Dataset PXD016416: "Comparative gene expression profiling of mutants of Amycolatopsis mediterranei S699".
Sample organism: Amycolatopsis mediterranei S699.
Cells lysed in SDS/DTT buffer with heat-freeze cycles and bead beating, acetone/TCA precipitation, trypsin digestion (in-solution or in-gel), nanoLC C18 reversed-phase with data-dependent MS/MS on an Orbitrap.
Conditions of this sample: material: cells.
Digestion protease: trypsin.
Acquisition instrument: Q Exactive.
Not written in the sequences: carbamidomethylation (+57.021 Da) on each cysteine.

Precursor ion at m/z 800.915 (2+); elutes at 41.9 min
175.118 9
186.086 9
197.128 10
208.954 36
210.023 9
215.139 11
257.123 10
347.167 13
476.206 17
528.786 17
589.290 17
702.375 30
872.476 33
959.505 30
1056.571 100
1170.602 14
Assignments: y1+ 175.118 | b2-H2O+ 197.128 | b2+ 215.139 | y3+ 347.167 | y4+ 476.206 | y10++ 528.786 | y5+ 589.290 | y6+ 702.375 | y8+ 872.476 | y9+ 959.505 | y10+ 1056.571 | y11+ 1170.602
Proposed sequence: ITTDNPSGLLIEGDR (99%)
PTMs: none
Molecular formula: C67H113N19O26
Theoretical neutral mass: 1599.8104 Da
Intensity explained: 82%
Cleavages seen: 10 of 14
From protein: Sensor-like histidine kinase SenX3 (RAM_02360, A0A9R0U5W1)
Protein positions: 231-245
Protein's organism: Amycolatopsis mediterranei
Precursor neutral mass: 1599.815 Da